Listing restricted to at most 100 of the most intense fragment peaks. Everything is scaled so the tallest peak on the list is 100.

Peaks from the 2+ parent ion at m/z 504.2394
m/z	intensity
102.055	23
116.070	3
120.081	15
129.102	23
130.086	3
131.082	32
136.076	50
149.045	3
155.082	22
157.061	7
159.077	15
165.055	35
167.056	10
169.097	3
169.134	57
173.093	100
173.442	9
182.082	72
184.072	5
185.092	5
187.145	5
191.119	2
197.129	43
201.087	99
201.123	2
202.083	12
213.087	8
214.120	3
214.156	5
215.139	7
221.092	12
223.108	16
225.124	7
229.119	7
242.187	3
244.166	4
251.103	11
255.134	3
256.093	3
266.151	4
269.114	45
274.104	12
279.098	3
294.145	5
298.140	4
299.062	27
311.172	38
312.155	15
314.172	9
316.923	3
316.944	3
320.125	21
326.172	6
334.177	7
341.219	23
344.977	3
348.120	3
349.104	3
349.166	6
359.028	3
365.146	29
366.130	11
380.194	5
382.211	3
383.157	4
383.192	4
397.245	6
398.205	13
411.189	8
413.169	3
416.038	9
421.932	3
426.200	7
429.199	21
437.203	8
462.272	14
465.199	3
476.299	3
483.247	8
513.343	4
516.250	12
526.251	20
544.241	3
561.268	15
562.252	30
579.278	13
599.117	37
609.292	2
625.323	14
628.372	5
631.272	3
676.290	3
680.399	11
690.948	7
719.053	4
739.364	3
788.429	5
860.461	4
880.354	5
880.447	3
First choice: AELDPVNSY
Assignment confidence: 0.99
Alternatives: none
Error: +3.5 ppm
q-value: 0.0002
From protein: Zinc finger protein 516 (ZNF516, Q92618)
Position in protein: 408-416
Organism: Homo sapiens
Residues whose order the peaks leave open: A1-E2
Fragment assignments: y1 182.082 | y2 269.114 | y3 383.157 | y5 579.278 | b2 201.087 | b3 314.172 | b4 429.199 | b5 526.251 | b6 625.323 | b7 739.364 | y2-H2O 251.103 | y3-H2O 365.146 | y3-NH3 366.130 | y4-NH3 465.199 | y5-H2O 561.268 | y5-NH3 562.252 | y6-H2O 676.290 | b4-H2O 411.189 | a2 173.093 | int. PV-CO 169.134 | int. NS-H2O 184.072 | int. DP-CO 185.092 | int. PV 197.129 | int. LD-CO 201.123 | int. NS 202.083 | int. DP 213.087 | int. VN 214.120 | int. LD 229.119 | int. PVN 311.172 | int. DPV 312.155 | int. LDP 326.172 | int. PVNS 398.205 | int. DPVN 426.200 | E immonium 102.055 | Y immonium 136.076

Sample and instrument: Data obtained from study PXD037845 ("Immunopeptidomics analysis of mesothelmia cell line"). The origin of the sample is Homo sapiens. Digestion: none; peptides measured without protease treatment. For these measurements the instrument was Orbitrap Fusion.